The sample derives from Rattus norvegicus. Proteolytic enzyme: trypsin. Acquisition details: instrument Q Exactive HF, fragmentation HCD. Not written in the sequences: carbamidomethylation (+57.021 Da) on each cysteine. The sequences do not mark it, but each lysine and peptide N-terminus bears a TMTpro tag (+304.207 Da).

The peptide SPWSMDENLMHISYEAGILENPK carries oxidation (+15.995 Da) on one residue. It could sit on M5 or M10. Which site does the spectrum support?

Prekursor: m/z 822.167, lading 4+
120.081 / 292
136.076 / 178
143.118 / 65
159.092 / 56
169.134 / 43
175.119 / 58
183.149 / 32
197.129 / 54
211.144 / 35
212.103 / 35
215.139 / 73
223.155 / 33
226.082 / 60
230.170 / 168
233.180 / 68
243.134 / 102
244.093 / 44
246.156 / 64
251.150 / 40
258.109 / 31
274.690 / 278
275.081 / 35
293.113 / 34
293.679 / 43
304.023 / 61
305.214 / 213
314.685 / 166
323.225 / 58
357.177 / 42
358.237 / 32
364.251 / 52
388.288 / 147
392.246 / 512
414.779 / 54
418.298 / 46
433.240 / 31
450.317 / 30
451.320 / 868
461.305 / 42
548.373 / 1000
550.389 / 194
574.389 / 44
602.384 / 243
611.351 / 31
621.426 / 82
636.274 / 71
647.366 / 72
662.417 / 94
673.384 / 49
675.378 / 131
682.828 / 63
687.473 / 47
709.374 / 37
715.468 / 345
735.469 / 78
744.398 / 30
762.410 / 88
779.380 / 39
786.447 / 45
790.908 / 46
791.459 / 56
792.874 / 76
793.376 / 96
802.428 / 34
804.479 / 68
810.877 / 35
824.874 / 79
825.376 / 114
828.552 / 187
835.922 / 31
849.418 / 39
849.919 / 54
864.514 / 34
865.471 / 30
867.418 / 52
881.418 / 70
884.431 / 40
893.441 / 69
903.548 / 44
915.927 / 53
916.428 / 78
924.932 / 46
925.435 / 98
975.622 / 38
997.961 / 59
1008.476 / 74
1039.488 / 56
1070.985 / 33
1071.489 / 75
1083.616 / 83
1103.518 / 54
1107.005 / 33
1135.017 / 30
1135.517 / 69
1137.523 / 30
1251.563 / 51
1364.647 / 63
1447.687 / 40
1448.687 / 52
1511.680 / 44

M10 bears the modification, and the peptide is SPWSMDENLM[Oxidation]HISYEAGILENPK. When tested against b6 at 1008.476, b8 at 1251.563 and b9 at 1364.647, the placement at M10 holds and the placement at M5 does not.

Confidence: 0.99
Assigned peaks:
548.373	y2
451.320	y1
392.246	b1
274.690	y2(2+)
305.214	whole tag
136.076	Imm-Y
675.378	b3
825.376	b11(2+) iso1
243.134	internal LE
925.435	b13(2+) iso1
662.417	y3
762.410	b4
824.874	b11(2+)
916.428	b13-H2O(2+) iso1
1071.489	b15(2+) iso1
1008.476	b6
215.139	internal LE-CO
881.418	b12(2+)
1135.517	b17(2+) iso1
1364.647	b9
226.082	internal EN-H2O
791.459	y4
159.092	Imm-W
915.927	b13-H2O(2+)
1448.687	b10-CH4SO iso1
364.251	a1
1251.563	b8
924.932	b13(2+)
1511.680	b10
244.093	internal EN
357.177	internal ENL
461.305	a2
1447.687	b10-CH4SO
251.150	internal HI
212.103	internal NP
293.113	internal YE
223.155	internal HI-CO
1070.985	b15(2+)
258.109	internal EAG
744.398	b4-H2O
1135.017	b17(2+)
1137.523	b7